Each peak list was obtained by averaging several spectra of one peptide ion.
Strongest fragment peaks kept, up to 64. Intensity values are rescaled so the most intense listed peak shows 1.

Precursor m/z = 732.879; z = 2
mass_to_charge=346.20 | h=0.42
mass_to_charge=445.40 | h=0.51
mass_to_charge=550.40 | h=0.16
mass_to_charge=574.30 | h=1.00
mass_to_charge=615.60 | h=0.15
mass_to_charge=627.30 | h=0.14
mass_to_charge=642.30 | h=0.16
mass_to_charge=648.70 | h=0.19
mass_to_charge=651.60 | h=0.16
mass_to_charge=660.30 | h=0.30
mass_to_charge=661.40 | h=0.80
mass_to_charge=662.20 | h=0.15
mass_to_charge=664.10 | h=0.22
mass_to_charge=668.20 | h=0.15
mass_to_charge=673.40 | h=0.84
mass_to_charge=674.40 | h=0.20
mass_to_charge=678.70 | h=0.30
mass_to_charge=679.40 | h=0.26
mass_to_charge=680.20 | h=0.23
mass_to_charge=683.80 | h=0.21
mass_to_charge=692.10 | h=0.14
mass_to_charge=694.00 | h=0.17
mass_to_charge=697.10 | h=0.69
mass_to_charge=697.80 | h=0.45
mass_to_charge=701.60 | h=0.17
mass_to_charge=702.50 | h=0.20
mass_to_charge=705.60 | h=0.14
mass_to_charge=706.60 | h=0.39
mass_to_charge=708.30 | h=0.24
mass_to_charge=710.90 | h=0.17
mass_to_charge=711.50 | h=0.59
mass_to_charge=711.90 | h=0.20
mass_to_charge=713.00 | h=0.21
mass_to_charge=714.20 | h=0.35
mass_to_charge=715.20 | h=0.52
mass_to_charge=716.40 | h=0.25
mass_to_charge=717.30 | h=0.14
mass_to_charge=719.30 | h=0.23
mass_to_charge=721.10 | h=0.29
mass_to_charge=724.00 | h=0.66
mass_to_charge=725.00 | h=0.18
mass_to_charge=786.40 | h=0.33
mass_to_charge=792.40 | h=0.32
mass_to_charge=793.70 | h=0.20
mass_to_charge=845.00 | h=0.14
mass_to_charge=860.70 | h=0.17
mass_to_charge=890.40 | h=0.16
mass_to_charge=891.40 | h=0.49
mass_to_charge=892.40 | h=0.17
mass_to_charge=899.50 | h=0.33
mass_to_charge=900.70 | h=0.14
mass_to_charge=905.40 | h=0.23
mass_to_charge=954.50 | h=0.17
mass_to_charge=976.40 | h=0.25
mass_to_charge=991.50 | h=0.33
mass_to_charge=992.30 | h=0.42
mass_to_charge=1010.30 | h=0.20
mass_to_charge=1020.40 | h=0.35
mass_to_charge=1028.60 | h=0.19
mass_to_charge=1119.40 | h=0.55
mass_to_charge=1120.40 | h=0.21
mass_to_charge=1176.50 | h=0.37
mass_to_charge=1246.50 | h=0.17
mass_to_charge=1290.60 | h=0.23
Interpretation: AM[Oxidation]AFELLVEVGNR, 0.99
Molecular formula: C64H105N17O20S; Calculated mass: 1463.7443 Da; Explained intensity: 42%; Backbone bonds with an ion: 11 of 12; Protein match: Uncharacterized protein C1105.01 (SPBC1105.01, Q9Y824); Residues: 752-764; Species: Schizosaccharomyces pombe
Peak assignments: y3 at 346.20, y4 at 445.40, y5 at 574.30, y6 at 673.40, y7 at 786.40, y8 at 899.50, y9 at 1028.60, y11 at 1246.50, y12(2+) at 697.80, b6 at 679.40, b7 at 792.40, b8 at 891.40, b9 at 1020.40, b10 at 1119.40, b11 at 1176.50, b12 at 1290.60, prec-H2O(2+) at 724.00, y6 isotope at 674.40, b8 isotope at 892.40, b10 isotope at 1120.40

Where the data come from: The sample analysed here came from Schizosaccharomyces pombe. These are CID spectra. Fragments were measured at unit resolution, so match them within 0.5 m/z.